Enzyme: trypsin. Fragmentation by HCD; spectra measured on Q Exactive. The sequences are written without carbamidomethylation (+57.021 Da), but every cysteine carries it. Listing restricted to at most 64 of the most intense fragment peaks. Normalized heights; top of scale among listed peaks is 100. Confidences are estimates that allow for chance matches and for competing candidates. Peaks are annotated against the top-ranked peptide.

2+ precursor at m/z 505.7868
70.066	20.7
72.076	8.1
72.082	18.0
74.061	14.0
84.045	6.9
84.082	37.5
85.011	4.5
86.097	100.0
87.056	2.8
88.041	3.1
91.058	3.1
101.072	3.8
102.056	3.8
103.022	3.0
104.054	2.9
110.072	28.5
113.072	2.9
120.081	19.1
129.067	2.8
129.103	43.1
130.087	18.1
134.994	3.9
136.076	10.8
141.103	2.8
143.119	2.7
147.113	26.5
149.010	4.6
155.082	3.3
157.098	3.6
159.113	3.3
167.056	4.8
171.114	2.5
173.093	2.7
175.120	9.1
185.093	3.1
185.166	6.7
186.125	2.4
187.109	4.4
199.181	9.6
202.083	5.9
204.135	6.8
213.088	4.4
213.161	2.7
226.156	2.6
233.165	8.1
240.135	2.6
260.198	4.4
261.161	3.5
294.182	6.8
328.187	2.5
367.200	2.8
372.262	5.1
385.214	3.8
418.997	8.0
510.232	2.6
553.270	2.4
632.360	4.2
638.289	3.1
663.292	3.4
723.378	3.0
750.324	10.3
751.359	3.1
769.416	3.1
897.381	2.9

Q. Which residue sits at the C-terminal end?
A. K (lysine).

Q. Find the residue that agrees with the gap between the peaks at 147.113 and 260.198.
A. A difference of 113.085 is observed; it matches leucine or isoleucine (L/I), residue mass 113.084.

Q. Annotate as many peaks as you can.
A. 147.113 y1 +K, 260.198 y2 +L, 632.360 y6, 769.416 y7 +H, 385.214 y7^2, 129.067 b2 +AG, 638.289 b7, 751.359 b8 +L, 129.103 y1-H2O, 130.087 y1-NH3, 101.072 a2, 723.378 a8, 84.082 imm(K-NH3), 86.097 imm(L/I), 88.041 imm(D), 110.072 imm(H)

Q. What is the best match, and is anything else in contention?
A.
- AGIHSDGLLK [very strong]

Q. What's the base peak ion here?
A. The peak at m/z 86.097 is imm(L/I): the immonium ion of leucine or isoleucine.

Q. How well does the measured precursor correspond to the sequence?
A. A theoretical m/z of 505.7851 puts the error at +3.4 ppm.